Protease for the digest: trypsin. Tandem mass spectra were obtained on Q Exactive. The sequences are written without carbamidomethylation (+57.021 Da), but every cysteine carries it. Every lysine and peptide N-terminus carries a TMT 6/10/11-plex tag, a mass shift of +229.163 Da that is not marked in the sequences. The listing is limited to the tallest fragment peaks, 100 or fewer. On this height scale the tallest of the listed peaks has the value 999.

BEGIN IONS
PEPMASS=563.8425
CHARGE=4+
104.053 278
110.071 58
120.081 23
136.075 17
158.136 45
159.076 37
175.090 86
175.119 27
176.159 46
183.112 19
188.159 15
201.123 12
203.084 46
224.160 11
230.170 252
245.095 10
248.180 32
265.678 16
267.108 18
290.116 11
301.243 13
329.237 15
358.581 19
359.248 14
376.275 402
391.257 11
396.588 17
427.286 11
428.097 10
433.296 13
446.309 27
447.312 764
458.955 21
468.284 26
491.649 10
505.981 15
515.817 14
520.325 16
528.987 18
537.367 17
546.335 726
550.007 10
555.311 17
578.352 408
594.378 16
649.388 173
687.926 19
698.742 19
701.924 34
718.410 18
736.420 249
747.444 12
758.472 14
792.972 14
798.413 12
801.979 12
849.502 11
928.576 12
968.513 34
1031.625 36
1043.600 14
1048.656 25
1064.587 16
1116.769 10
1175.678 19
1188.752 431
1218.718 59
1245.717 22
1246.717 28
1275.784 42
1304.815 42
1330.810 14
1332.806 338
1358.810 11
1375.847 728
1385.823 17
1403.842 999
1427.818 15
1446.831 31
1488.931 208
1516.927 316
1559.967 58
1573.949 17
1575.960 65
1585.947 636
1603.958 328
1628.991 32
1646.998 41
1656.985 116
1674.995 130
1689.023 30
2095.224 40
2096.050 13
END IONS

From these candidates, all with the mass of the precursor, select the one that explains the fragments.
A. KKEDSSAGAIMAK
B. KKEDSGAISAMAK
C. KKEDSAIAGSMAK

(B)
Matching b and y ions: 10 for A, 17 for B and 10 for C.

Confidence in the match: very high
Matched peaks: y_1 +K 376.275, y_2 +A 447.312, y_2²⁺ 224.160, y_3 +M 578.352, y_4 +A 649.388, y_5 +S 736.420, y_6 +I 849.502, y_9 +SGA 1064.587, b_3²⁺ +KKE 537.367, b_3³⁺ 358.581, b_4 +D 1188.752, b_5 +S 1275.784, b_6 +G 1332.806, b_7 +A 1403.842, b_8 +I 1516.927, b_9 +S 1603.958, b_10 +A 1674.995, y_1-NH3 359.248, y_5-H2O 718.410, b_7-H2O 1385.823, b_9-H2O 1585.947, b_10-H2O 1656.985, a_6 1304.815, a_7 1375.847, a_8 1488.931, a_9 1575.960, a_10 1646.998, int SA 159.076, int AM-CO 175.090, int IS-H2O 183.112, int IS 201.123, int AM 203.084, int SAM 290.116, imm. M 104.053, cleaved tag 230.170